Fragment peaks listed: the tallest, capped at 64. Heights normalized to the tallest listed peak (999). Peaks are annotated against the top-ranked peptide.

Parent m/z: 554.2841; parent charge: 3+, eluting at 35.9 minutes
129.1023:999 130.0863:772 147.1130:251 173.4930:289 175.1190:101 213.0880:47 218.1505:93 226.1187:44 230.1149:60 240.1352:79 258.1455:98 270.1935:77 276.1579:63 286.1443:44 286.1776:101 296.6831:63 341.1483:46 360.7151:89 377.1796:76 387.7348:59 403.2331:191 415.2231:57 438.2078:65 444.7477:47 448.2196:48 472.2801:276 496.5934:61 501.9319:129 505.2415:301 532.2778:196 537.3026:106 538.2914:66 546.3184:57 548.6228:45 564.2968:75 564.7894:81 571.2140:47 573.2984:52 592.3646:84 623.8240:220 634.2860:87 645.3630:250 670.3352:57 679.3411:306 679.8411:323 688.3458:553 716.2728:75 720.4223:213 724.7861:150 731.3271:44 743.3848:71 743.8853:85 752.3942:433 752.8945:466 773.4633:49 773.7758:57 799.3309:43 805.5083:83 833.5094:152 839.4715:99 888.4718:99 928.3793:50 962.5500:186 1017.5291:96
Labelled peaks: y1-H2O = 129.10, y1-NH3 = 130.09, y1 = 147.11, y2 = 218.15, b2 = 286.18, y5 = 403.23, b3 = 415.22, y9 2+ = 444.75, y6 = 532.28, y11-H2O 2+ = 564.30, y11-NH3 2+ = 564.79, y11 2+ = 573.30, y12 2+ = 623.82, y7 = 645.36, y13-H2O 2+ = 679.34, y13-H2O 2+ iso1 = 679.84, y13 2+ = 688.35, y8 = 773.46, y10 = 1017.53
Rank 1: VK(+58.01)ETQEDKLEGGAAK
Estimated confidence: 0.60
Runners-up: anything else, probability 0.40

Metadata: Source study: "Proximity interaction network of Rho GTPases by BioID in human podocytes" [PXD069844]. Taxonomy: Homo sapiens. The peptides result from digestion with trypsin. MS instrument: Orbitrap Fusion.